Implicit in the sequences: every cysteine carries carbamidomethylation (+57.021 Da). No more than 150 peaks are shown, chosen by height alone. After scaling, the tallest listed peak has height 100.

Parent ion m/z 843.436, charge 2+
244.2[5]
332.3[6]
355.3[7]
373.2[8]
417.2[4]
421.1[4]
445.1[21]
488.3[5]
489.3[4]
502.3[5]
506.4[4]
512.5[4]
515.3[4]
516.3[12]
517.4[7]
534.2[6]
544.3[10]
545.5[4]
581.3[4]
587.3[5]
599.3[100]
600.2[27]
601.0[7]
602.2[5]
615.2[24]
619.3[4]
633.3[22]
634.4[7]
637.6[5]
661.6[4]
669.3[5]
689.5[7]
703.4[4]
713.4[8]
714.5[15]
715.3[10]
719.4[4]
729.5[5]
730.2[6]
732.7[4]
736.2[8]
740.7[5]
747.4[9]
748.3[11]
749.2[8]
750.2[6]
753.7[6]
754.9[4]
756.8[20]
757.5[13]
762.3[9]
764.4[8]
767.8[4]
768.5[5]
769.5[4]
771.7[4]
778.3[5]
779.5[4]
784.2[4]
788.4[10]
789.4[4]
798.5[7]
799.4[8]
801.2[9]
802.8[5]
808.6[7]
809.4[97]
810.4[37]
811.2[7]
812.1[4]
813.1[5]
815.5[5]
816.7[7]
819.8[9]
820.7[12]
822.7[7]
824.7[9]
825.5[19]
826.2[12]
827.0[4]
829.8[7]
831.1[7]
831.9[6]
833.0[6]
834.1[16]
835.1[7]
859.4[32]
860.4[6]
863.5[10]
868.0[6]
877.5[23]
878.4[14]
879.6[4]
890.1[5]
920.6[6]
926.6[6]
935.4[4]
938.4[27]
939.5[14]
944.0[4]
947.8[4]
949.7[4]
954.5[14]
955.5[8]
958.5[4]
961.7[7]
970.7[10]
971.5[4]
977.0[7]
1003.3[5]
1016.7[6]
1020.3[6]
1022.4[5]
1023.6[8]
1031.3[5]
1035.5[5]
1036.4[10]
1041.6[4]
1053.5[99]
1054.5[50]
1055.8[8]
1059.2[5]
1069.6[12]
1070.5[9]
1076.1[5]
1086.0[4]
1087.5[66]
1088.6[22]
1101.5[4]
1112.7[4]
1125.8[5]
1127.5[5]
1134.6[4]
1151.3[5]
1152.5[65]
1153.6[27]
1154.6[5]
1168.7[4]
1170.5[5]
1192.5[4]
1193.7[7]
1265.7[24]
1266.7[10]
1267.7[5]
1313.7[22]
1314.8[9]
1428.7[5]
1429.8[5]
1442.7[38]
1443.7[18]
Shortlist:
1. ASVYLVDEPLPEEPK: firm
Modified residues: none
Elemental formula: C77H120N16O26
Monoisotopic mass: 1684.8560 Da
Explained intensity: 57%
Backbone bonds with an ion: 10 of 14
Source protein: Uncharacterized protein (KP509_09G022000, A0A8T2TYN5)
Location: 126-140
Organism: Ceratopteris richardii
Neutral mass: 1684.857 Da
Order not fixed by the main ion series: A1-V3, P9-L10, P14-K15
Fragment assignments: 244.2 = y2+ | 373.2 = y3+ | 502.3 = y4+ | 599.3 = y5+ | 809.4 = y7+ | 938.4 = y8+ | 1053.5 = y9+ | 1152.5 = y10+ | 1265.7 = y11+ | 1428.7 = y12+ | 421.1 = b4+ | 534.2 = b5+ | 633.3 = b6+ | 748.3 = b7+ | 877.5 = b8+ | 1087.5 = b10+ | 1313.7 = b12+ | 1442.7 = b13+ | 581.3 = y5-H2O+ | 1035.5 = y9-H2O+ | 1036.4 = y9-NH3+ | 1134.6 = y10-H2O+ | 516.3 = b5-H2O+ | 859.4 = b8-H2O+ | 1069.6 = b10-H2O+ | 600.2 = y5+ isotope | 634.4 = b6+ isotope | 810.4 = y7+ isotope | 860.4 = b8-H2O+ isotope | 878.4 = b8+ isotope | 939.5 = y8+ isotope | 1054.5 = y9+ isotope | 1070.5 = b10-H2O+ isotope | 1088.6 = b10+ isotope | 1153.6 = y10+ isotope | 1266.7 = y11+ isotope | 1314.8 = b12+ isotope | 1429.8 = y12+ isotope | 1443.7 = b13+ isotope

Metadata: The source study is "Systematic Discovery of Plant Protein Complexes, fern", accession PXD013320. The sample was obtained from Ceratopteris richardii. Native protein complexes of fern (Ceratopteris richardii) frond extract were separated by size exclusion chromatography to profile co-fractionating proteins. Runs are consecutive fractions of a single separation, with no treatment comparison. Digestion enzyme: trypsin. Which instrument? Orbitrap Fusion. Expect fragment mass errors of up to 0.5 m/z.